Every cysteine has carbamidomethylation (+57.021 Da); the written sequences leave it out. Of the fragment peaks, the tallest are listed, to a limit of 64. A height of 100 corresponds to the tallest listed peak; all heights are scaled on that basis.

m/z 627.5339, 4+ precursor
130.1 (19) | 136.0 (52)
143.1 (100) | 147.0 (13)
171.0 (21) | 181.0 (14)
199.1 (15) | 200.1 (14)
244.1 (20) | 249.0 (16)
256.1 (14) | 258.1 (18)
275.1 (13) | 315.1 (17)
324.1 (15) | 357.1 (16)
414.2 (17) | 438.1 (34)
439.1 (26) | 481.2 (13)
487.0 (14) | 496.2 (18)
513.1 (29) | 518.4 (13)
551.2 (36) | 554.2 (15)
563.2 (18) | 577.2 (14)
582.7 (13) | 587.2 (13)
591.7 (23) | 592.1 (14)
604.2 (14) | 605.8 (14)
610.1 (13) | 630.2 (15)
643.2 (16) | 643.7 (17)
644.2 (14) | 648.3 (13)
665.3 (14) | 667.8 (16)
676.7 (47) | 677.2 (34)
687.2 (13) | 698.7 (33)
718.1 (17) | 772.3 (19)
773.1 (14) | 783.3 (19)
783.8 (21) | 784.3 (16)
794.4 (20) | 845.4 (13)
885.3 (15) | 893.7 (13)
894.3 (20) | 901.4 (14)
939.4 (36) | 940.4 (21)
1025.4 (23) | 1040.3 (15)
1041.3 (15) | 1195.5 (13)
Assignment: GIATAHDFETHDGMTEENLYQK
Confidence: 0.99
Precursor mass error: -0.2 ppm
Intensity explained: 37%
Bond coverage: 9 of 21
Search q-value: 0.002
Cleavage: one end was not made by the enzyme
Stretches of unproven order: G1-I2, A3-A5, H6-E9, T10-G13, M14-E16, N18-L19
Assigned peaks:
136.0 → immonium Y
143.1 → a2
147.0 → y1
171.0 → b2
258.1 → y2-NH3
275.1 → y2
414.2 → b5
438.1 → y3
551.2 → b6 or y4
665.3 → y5
667.8 → b13-H2O(2+)
676.7 → b13(2+)
698.7 → y17(3+)
783.3 → y13(2+)
794.4 → y6
1025.4 → b10-H2O

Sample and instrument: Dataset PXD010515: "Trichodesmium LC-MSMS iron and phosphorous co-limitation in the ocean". The biological material was derived from Trichodesmium erythraeum IMS101. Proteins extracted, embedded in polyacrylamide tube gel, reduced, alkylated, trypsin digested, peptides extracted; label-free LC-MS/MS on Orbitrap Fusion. Experimental condition: strain: IMS101. The proteins had been digested by trypsin. Instrument used: Orbitrap Fusion. Low-resolution MS/MS; allow 0.5 m/z on fragment masses.